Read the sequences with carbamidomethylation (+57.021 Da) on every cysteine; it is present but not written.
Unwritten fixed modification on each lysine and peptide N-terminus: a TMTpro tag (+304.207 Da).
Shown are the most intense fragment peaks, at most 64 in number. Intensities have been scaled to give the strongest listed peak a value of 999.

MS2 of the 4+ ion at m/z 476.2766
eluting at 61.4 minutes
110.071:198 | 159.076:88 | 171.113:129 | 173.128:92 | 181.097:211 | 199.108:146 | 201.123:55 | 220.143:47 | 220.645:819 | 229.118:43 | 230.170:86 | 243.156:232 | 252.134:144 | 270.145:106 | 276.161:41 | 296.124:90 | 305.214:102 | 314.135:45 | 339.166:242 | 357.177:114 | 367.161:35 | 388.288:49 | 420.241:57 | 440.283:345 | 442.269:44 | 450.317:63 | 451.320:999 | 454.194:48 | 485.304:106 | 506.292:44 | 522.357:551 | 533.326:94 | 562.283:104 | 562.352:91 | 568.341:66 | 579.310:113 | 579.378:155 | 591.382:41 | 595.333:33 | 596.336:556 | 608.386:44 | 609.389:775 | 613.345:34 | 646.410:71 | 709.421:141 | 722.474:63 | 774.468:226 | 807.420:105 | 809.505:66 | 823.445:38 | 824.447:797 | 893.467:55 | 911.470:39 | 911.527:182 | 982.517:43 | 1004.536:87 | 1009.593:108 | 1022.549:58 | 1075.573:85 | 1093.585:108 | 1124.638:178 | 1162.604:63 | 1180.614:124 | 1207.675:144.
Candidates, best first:
1. YQLDPTASISAK: firm, 99%
Monoisotopic mass: 1901.0755 Da | Precursor mass error: +0.9 ppm | Share of listed intensity explained: 63% | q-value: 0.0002 | Precursor neutral mass: 1901.077 Da | Order not fixed by the main ion series: Y1-Q2, P5-T6
Labelled peaks:
  451.320 y1+
  824.447 b4+
  609.389 y3+
  596.336 b2+
  522.357 y2+
  440.283 a1+
  181.097 int(PT-H2O)
  199.108 int(PT)
  252.134 int(PTA-H2O)
  709.421 b3+
  171.113 int(PT-CO)
  1180.614 b8+
  357.177 int(QLD)
  579.310 b2-NH3+
  1093.585 b7+
  270.145 int(PTA)
  807.420 b4-NH3+
  305.214 tag ion
  173.128 int(SI-CO)
  296.124 int(DPT-H2O)
  159.076 int(AS)
  1004.536 b6-H2O+
  1075.573 b7-H2O+
  809.505 y5+
  568.341 a2+
  722.474 y4+
  1162.604 b8-H2O+
  1022.549 b6+
  201.123 int(SI)
  314.135 int(DPT)
  229.118 int(LD)
  591.382 y3-H2O+
Probably co-isolated: DLLQHVNTVQK, charge 4, m/z 476.54; its peaks: b2+ 533.326, y2+ 579.378, b3+ 646.410, b4+ 774.468, b5+ 911.527, b7+ 1124.638

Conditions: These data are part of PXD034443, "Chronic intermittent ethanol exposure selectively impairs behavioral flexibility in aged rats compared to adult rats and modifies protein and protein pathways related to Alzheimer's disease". Origin (species): Rattus norvegicus. Sample details: material: hippocampus; time: young adult (8 weeks old at start); tmt mix: ethanol gavage and water gavage rats; fraction: 9. Proteolytic enzyme: trypsin. For these measurements the instrument was Q Exactive HF.